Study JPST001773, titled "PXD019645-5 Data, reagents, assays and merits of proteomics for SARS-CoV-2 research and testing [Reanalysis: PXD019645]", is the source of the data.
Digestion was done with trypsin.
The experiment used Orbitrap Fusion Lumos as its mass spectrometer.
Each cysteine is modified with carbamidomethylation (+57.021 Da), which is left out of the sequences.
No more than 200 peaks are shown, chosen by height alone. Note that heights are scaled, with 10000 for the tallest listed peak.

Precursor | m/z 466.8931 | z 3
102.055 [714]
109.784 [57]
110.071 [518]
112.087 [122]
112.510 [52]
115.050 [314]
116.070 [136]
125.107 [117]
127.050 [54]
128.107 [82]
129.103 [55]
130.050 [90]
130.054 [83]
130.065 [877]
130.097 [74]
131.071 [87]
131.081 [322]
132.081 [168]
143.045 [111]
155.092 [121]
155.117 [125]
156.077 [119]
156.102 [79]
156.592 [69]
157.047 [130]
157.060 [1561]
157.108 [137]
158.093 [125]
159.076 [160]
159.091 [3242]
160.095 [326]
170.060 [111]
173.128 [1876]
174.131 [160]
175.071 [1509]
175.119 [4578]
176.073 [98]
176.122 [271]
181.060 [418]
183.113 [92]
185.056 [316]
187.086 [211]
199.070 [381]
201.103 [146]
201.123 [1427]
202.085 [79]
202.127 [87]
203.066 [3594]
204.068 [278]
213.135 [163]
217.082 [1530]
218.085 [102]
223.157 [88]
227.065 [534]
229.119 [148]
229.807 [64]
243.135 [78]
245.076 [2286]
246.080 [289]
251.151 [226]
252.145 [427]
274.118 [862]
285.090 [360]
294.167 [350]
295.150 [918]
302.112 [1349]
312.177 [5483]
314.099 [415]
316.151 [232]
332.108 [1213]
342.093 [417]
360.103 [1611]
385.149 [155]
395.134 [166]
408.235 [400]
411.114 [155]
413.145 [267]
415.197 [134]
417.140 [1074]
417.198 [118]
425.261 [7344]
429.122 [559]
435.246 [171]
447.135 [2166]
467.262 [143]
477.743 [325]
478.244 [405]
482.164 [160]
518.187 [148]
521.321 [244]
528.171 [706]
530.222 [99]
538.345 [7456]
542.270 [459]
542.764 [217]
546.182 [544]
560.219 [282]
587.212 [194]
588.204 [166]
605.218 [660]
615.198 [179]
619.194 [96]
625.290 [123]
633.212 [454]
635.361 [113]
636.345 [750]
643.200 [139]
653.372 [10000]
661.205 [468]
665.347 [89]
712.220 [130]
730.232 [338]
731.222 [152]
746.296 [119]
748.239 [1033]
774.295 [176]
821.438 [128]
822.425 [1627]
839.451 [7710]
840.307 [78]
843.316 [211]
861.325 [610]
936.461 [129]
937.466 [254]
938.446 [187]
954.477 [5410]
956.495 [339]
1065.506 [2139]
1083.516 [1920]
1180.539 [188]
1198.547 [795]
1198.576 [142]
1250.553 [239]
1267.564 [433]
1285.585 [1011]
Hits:
- ISDEDWDIIHR [99%]
Formula: C61H91N17O21
Explained intensity: 84%
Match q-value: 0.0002
Measured neutral mass: 1397.657 Da
Fragment ions: immonium E 102.06, immonium H 110.07, immonium R-17 112.09, y2(2+) 156.59, y1-18 157.11, y1-17 158.09, immonium W 159.09, immonium W M+1 160.10, a2 173.13, a2 M+1 174.13, internal SD-28 175.07, y1 175.12, internal SD-28 M+1 176.07, y1 M+1 176.12, b2-18 183.11, internal SD-18 185.06, b2 201.12, b2 M+1 202.13, internal SD 203.07, internal SD M+1 204.07, y3(2+) 213.14, internal DE-28 217.08, internal DE-28 M+1 218.09, internal IH-28 223.16, internal DE-18 227.07, internal DI 229.12, internal DE 245.08, internal DE M+1 246.08, internal IH 251.15, internal DW-28 274.12, y2-18 294.17, y2-17 295.15, internal DW 302.11, y2 312.18, internal SDE-18 314.10, b3 316.15, internal SDE 332.11, internal DED-18 342.09, internal DED 360.10, y3-17 408.24, internal WDI 415.20, internal DWD 417.14, y3 425.26, internal SDED 447.14, y7(2+) 477.74, y4-17 521.32, internal DWDI 530.22, y4 538.35, internal DEDW 546.18, b5 560.22, y5-18 635.36, y5-17 636.35, y5 653.37, b6 746.30, y6-18 821.44, y6-17 822.43, y6 839.45, b7-18 843.32, b7 861.33, y7-18 936.46, y7 954.48, y8-18 1065.51, y8 1083.52, y9-18 1180.54, y9 1198.55, y10-18 1267.56, y10 1285.59